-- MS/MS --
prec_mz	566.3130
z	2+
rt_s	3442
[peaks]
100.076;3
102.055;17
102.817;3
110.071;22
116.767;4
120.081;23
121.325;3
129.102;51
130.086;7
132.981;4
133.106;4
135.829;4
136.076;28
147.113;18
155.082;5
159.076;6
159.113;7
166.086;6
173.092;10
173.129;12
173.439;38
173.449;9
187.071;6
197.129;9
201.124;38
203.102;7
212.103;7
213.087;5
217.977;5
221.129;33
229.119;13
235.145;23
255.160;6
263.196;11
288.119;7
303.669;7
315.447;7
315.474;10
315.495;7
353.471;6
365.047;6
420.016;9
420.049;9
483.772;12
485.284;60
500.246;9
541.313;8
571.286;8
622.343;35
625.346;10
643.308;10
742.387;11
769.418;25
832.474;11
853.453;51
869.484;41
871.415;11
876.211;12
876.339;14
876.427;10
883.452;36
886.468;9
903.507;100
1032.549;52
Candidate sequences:
1) VEADRPGKLF (0.99)
Mods: none | Formula: C51H82N14O15 | Error: +2.7 ppm | Cleavages seen: 6 of 9 | Precursor neutral mass: 1130.611 Da | Order not fixed by the main ion series: D4-R5, P6-K8
Marked peaks: 102.055 is imm E, 120.081 is imm F, 166.086 is y1, 201.124 is a2, 229.119 is b2, 483.772 is b9^2, 571.286 is b5, 832.474 is y7, 853.453 is b8, 886.468 is y8-17, 903.507 is y8, 1032.549 is y9

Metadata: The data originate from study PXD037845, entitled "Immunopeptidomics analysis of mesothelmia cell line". Species: Homo sapiens. Enzyme: none (no digestion step). Instrument for these spectra: Orbitrap Fusion.